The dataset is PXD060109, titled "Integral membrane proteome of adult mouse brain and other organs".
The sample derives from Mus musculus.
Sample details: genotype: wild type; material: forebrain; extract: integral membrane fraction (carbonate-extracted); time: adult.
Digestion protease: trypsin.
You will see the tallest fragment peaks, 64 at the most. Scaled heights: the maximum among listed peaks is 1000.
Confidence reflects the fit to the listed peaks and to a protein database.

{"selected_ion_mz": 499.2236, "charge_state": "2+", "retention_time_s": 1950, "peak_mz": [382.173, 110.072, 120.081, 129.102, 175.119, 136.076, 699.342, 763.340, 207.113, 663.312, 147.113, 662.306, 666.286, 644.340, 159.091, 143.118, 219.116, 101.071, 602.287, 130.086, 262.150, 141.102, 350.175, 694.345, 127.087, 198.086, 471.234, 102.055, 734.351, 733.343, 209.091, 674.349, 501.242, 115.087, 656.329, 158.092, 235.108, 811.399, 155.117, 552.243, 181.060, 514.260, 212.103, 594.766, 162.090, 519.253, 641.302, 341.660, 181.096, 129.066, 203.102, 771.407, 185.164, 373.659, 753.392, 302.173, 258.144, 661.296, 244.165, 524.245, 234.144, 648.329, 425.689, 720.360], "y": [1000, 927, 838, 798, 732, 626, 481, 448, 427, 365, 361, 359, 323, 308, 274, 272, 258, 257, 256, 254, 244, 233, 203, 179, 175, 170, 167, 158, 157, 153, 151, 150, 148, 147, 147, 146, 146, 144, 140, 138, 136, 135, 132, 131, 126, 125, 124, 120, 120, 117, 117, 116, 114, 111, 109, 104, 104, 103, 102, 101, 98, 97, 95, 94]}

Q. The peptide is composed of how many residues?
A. 8 residues.

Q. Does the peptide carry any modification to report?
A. Yes - oxidation on M5.

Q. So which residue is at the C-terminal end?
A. Arginine, R.

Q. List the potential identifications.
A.
* FSPNM[Oxidation]TER	confident

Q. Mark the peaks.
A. 175.119 (y1), 552.243 (y4), 666.286 (y5), 763.340 (y6), 382.173 (y6^2+), 425.689 (y7^2+), 235.108 (b2), 158.092 (y1-NH3), 602.287 (y5-CH4SO), 699.342 (y6-CH4SO), 350.175 (y6-CH4SO^2+), 373.659 (y6-NH3^2+), 207.113 (a2), 102.055 (E immonium), 120.081 (F immonium)